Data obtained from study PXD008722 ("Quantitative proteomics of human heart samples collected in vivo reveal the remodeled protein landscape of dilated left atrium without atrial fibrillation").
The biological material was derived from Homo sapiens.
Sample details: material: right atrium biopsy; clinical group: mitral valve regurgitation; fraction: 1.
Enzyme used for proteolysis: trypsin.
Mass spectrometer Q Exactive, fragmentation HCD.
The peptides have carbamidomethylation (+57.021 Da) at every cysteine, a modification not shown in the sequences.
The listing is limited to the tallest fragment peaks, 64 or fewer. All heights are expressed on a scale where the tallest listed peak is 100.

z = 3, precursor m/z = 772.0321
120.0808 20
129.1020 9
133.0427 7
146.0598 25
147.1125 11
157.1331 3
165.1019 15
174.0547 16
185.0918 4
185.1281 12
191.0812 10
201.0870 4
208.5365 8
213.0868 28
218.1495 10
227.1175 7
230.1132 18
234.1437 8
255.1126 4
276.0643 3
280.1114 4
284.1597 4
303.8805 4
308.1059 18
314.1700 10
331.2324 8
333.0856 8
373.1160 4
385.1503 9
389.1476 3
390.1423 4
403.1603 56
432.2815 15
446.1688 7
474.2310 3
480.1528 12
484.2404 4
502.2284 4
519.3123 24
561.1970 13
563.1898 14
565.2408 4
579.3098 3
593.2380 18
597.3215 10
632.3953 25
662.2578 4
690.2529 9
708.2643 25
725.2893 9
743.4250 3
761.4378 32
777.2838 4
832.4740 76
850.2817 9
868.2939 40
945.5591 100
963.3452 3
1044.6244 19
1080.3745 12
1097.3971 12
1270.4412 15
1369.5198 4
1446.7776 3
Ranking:
1) FCGDLDCPDW(+3.99)VLAEISTLAK - 90%
Mods: oxidation to kynurenine on W10
Molecular formula: C101H156N24O34S2
Matched intensity: 78%
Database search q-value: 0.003
Protein: COMM domain-containing protein 4 (COMMD4, Q9H0A8)
Residues: 5-24
Organism: Homo sapiens
What each peak is: {"945.56": "y9", "832.47": "y8", "403.16": "int. PDW(+3.99)", "868.29": "b7", "761.44": "y7", "213.09": "int. PD", "632.40": "y6", "708.26": "b6", "519.31": "y5", "120.08": "imm F", "1044.62": "y10", "308.11": "b2", "593.24": "b5", "1270.44": "b10", "432.28": "y4", "563.19": "int. CPDW(+3.99)", "1080.37": "b9", "185.13": "int. LA", "480.15": "b4", "147.11": "y1", "314.17": "int. LAE", "218.15": "y2", "850.28": "b7-H2O", "690.25": "b6-H2O", "129.10": "y1-H2O", "331.23": "y3", "333.09": "int. CGD", "133.04": "imm C(cam)", "446.17": "int. CGDL", "373.12": "int. DCP", "565.24": "a5", "502.23": "int. PDW(+3.99)V", "1369.52": "b11", "201.09": "int. AE", "185.09": "int. PD-CO", "280.11": "a2", "389.15": "int. LDC", "157.13": "int. LA-CO", "743.43": "y7-H2O", "1446.78": "y13", "276.06": "int. DC"}